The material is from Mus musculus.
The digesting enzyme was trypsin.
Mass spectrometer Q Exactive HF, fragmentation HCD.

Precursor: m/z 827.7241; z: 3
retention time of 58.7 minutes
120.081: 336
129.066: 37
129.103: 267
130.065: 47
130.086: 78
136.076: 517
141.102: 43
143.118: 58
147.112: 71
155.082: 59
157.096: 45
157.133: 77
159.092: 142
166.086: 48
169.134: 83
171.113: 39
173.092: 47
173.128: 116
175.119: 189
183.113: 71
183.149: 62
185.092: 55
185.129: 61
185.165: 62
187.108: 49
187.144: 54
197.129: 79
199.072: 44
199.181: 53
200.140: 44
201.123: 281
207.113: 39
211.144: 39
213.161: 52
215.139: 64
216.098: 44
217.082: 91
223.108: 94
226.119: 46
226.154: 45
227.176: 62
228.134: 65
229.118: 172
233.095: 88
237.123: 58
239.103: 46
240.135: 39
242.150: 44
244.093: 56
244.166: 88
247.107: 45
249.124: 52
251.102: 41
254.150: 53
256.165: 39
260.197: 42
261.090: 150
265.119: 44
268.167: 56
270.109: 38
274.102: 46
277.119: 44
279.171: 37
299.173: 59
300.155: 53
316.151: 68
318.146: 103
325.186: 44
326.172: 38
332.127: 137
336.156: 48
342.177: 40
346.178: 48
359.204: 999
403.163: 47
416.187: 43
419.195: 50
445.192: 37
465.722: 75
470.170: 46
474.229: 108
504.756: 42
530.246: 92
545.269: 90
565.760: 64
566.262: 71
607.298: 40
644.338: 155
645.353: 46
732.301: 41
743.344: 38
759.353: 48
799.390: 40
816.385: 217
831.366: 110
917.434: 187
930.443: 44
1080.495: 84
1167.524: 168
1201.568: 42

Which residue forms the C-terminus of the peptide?
Arginine [R].

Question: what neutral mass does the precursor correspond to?
The neutral mass is 2480.150 Da, from (m/z − 1.00728) × 3.

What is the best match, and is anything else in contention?
MEAAGSAGGVVEAAISYTGDVADPSR - 99%

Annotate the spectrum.
175.12 y1; 359.20 y3; 474.23 y4; 545.27 y5; 644.34 y6; 759.35 y7; 816.39 y8; 917.43 y9; 1080.50 y10; 1167.52 y11; 261.09 b2; 332.13 b3; 403.16 b4; 732.30 b9; 831.37 b10; 930.44 b11; 1201.57 b14; 342.18 y3-17; 233.10 a2; 216.10 int. AGS; 256.17 int. GVV; 274.10 int. TGD; 300.16 int. VEA; 136.08 imm(Y)